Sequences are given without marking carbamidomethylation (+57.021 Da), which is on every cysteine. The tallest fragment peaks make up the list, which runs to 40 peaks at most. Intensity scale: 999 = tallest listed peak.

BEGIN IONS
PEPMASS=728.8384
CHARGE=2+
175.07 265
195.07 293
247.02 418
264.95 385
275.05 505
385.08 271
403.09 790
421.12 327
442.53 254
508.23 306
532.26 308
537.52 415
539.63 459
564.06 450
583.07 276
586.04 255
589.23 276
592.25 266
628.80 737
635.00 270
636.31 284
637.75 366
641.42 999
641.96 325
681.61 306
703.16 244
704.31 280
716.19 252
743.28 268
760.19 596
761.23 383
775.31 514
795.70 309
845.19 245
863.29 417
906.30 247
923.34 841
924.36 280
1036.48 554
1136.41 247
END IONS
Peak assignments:
- y1, 175.07
- a2, 264.95
- b2-18, 275.05
- b3-18, 403.09
- b3, 421.12
- y4, 532.26
- y10^2, 583.07
- y5, 589.23
- y7-17, 743.28
- y7, 760.19
- y7+i, 761.23
- y8-17, 906.30
- y8, 923.34
- y8+i, 924.36
- y9, 1036.48
Sequence: EYQIYNGGIEDR
How sure: 0.99
Mods: none | Molecular formula: C63H93N17O23 | Precursor error: -0.5 ppm | Explained intensity: 41% | Protein match: Alpha-glucosidase (Tery_4624, Q10VX8) | Protein positions: 441-452 | Organism: Trichodesmium erythraeum | Neutral mass: 1455.662 Da

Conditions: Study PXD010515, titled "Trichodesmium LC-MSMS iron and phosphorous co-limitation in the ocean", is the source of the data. The analysed material came from Trichodesmium erythraeum IMS101. The protein sample was treated with trypsin for digestion. The mass spectrometer used for acquisition was Orbitrap Fusion. Expect fragment mass errors of up to 0.5 m/z.